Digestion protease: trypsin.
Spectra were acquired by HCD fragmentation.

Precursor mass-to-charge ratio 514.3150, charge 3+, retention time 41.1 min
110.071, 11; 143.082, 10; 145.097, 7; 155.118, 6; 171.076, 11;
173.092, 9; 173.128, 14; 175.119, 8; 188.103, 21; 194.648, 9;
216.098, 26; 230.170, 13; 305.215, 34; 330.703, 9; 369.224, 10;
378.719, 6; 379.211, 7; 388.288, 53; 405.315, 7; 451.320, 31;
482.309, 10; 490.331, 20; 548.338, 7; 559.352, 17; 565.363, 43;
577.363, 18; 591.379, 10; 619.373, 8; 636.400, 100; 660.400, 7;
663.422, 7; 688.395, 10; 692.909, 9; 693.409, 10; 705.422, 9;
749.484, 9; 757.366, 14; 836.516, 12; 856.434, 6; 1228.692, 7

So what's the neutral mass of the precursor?
Neutral mass = 3 × (m/z − 1.00728) = 1539.923 Da.

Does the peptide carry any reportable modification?
Yes, the peptide bears a TMTpro tag on K4 and a TMTpro tag on K9.

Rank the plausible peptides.
1. NTGK[+304.2071]SIANK[+304.2071]: 0.99

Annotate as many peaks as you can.
y1 = 451.320, y2 = 565.363, y3 = 636.400, y4 = 749.484, y5 = 836.516, y7++ = 663.422, b2 = 216.098, b4 = 705.422, y2-NH3 = 548.338, y3-NH3 = 619.373, b4-NH3 = 688.395, a2 = 188.103, int(GK[+304.2071]) = 490.331, int(GK[+304.2071]S-H2O) = 559.352, int(GK[+304.2071]S) = 577.363, int(TGK[+304.2071]) = 591.379, cleaved tag = 305.215